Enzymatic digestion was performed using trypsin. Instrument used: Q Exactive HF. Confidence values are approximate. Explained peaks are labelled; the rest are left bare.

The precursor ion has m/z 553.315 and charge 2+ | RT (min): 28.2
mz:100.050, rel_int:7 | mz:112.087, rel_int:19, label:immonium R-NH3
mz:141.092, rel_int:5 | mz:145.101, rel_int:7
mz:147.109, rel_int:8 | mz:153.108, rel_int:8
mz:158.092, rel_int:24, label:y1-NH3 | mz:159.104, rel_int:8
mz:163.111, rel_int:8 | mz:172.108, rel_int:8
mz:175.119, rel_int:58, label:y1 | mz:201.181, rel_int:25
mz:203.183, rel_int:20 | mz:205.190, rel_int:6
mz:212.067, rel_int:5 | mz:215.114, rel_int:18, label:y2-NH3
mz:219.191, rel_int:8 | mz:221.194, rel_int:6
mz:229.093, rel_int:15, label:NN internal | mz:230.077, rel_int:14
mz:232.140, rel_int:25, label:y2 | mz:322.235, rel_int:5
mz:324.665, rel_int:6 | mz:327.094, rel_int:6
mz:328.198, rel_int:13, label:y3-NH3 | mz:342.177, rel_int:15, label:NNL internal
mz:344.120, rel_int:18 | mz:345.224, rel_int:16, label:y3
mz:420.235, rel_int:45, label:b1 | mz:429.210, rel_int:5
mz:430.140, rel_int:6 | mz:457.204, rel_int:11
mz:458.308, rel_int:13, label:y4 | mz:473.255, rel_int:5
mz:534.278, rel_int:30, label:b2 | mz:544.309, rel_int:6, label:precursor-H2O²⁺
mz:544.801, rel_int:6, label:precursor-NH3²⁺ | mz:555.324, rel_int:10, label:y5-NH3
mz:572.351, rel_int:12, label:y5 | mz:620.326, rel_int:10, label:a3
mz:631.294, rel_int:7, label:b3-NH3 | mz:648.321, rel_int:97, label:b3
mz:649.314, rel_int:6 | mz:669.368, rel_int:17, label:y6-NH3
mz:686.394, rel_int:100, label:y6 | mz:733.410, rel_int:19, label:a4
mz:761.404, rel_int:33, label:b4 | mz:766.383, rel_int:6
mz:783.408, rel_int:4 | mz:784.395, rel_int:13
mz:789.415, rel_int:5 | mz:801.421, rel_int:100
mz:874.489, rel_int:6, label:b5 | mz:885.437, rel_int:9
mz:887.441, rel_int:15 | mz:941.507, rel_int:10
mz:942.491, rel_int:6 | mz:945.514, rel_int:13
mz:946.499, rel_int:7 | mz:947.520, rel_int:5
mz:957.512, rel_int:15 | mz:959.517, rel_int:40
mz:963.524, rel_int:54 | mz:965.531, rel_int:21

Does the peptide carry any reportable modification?
Yep: an iTRAQ 8-plex tag on the N-terminus.

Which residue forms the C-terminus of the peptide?
R, that is, arginine.

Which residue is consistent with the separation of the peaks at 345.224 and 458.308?
Gap 113.084: leucine or isoleucine (L/I), residue mass 113.084.

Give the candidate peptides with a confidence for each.
[+304.2054]-DNNLLGR - 99%

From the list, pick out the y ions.
y1, y2, y3, y4, y5 and y6.